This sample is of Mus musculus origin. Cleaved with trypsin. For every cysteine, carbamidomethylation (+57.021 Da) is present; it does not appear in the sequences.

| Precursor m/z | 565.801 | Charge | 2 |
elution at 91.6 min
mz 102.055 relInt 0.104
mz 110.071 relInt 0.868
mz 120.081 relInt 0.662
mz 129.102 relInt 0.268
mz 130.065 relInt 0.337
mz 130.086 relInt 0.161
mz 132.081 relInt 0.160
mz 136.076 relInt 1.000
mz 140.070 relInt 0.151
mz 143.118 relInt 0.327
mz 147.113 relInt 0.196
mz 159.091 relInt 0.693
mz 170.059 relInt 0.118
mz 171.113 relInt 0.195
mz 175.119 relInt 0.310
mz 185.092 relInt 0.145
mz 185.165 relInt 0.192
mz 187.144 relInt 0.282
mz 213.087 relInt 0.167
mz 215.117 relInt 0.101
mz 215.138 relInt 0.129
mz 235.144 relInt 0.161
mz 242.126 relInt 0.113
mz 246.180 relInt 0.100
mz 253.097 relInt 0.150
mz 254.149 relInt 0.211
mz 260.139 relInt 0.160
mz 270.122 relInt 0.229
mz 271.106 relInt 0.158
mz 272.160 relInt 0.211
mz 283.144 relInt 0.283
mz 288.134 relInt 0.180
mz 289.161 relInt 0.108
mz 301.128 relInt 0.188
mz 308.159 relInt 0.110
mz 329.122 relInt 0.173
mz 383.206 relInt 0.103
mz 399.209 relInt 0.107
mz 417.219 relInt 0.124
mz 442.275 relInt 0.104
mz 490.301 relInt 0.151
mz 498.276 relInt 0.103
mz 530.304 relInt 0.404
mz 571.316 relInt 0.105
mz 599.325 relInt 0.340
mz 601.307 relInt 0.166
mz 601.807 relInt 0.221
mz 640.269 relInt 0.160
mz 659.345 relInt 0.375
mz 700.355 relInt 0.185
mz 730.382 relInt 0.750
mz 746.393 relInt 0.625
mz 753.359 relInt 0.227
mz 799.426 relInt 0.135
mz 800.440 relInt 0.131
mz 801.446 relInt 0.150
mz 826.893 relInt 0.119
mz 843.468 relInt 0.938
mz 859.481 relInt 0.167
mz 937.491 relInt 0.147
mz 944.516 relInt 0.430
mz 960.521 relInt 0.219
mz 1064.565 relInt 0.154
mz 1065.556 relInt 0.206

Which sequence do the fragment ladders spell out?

From precursor m/z 565.801 and charge 2+, the neutral mass comes to 1129.587 Da.

y ions: C-terminus first, starting mass water plus a proton (19.018):
y1 175.119: +156.101 = R
y2 289.161: +114.042 = N
y3 417.219: +128.058 = Q
y4 530.304: +113.085 = L/I
y5 659.345: +129.041 = E
y6 730.382: +71.037 = A
y7 843.468: +113.086 = L/I
y8 944.516: +101.048 = T
Intact peptide (MH+) less the final y ion: 186.08 = W

It matches WTLAELQNR, which is 1129.588 Da by calculation. The masses do not tell L from I, so that choice is not read from the ladders.

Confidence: 99%
Annotation: E immonium at 102.055 | W immonium at 159.091 | y1 at 175.119 | a2 at 260.139 | b2-H2O at 270.122 | b2 at 288.134 | y2 at 289.161 | b3-H2O at 383.206 | y3-H2O at 399.209 | y3 at 417.219 | y4 at 530.304 | y5 at 659.345 | y6 at 730.382 | y7 at 843.468 | y8 at 944.516